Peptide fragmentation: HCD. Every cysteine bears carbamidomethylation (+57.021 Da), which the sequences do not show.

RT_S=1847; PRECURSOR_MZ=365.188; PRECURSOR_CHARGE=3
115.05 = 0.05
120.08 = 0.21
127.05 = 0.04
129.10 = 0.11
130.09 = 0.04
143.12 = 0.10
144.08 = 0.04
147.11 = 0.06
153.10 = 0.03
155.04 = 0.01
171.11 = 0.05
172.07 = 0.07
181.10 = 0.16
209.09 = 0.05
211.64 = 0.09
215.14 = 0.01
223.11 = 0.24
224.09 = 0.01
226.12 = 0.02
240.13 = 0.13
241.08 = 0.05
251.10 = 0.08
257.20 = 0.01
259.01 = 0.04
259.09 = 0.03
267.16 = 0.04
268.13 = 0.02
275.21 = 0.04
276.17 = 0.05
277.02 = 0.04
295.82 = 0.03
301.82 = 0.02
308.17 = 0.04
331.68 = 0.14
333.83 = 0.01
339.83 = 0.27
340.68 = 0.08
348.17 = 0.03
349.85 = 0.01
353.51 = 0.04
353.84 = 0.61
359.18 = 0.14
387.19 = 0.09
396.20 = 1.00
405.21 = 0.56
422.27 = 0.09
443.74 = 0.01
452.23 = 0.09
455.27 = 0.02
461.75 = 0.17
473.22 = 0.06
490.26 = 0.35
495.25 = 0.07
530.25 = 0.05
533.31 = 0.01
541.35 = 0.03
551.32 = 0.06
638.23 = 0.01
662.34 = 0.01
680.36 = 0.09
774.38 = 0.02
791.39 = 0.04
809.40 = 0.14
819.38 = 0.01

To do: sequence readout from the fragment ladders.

Precursor m/z 365.188 at 3+ works out to 1092.542 Da neutral mass.

y ions read from the C-terminal end; the starting point is water plus a proton (19.018):
y1 147.11: +128.09 = K
y2 275.21: +128.10 = K
y3 422.27: +147.06 = F
y4 551.32: +129.05 = E
y5 680.36: +129.04 = E
y6 809.40: +129.04 = E
Interval from the last y ion to the full peptide (MH+): 284.15 = a gap that may be Q + R (this step gives no order)

So far the sequence reads (284.15 Da)EEEFKK, with masses in place of the unread parts.

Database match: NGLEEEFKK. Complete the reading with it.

NGL weighs 284.148, for the gap of 284.15.
Peptide mass: 1092.545 Da (calculated).

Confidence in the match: 99%
What each peak is: 147.11 [y1], 275.21 [y2], 422.27 [y3], 211.64 [y3²⁺], 551.32 [y4], 680.36 [y5], 340.68 [y5²⁺], 809.40 [y6], 405.21 [y6²⁺], 461.75 [y7²⁺], 308.17 [y7³⁺], 490.26 [y8²⁺], 172.07 [b2], 129.10 [y1-H2O], 130.09 [y1-NH3], 257.20 [y2-H2O], 533.31 [y4-H2O], 267.16 [y4-H2O²⁺], 662.34 [y5-H2O], 331.68 [y5-H2O²⁺], 791.39 [y6-H2O], 396.20 [y6-H2O²⁺], 155.04 [b2-NH3], 268.13 [b3-NH3], 144.08 [a2], 359.18 [parent-H2O³⁺], 143.12 [GL-CO internal], 171.11 [GL internal], 241.08 [EE-H2O internal], 259.09 [EE internal], 276.17 [FK internal], 120.08 [immonium F]